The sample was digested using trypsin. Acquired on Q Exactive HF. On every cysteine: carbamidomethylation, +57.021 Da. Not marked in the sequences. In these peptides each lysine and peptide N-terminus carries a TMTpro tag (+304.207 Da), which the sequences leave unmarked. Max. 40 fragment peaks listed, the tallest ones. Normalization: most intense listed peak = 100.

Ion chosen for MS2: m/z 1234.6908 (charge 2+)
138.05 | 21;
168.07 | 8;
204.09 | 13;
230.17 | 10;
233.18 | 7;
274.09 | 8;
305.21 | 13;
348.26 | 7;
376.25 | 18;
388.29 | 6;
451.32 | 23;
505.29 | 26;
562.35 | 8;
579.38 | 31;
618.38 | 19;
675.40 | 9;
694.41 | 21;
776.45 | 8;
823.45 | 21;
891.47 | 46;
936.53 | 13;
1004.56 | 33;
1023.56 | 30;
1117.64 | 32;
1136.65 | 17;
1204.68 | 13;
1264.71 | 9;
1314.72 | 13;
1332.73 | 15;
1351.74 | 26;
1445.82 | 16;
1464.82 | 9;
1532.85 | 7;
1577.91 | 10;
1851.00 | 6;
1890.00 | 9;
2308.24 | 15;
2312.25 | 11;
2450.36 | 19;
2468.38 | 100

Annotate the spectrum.
y1 451.32, y2 579.38, y3 694.41, y4 823.45, y5 936.53, y6 1023.56, y7 1136.65, y8 1264.71, y9 1351.74, y10 1464.82, y11 1577.91, y14 1851.00, b1 376.25, b2 505.29, b3 618.38, b4 675.40, b5 776.45, b6 891.47, b7 1004.56, b8 1117.64, b9 1204.68, b10 1332.73, b11 1445.82, b12 1532.85, b15 1890.00, y2-NH3 562.35, b10-H2O 1314.72, a1 348.26, p 2468.38, intact tag 305.21

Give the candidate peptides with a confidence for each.
AELGTDLLSQLSLEDQK
Confidence: 0.99

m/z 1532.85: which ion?
The peak at m/z 1532.85 is the ion b12, which here means the first 12 residues (AELGTDLLSQLS), charge 1+.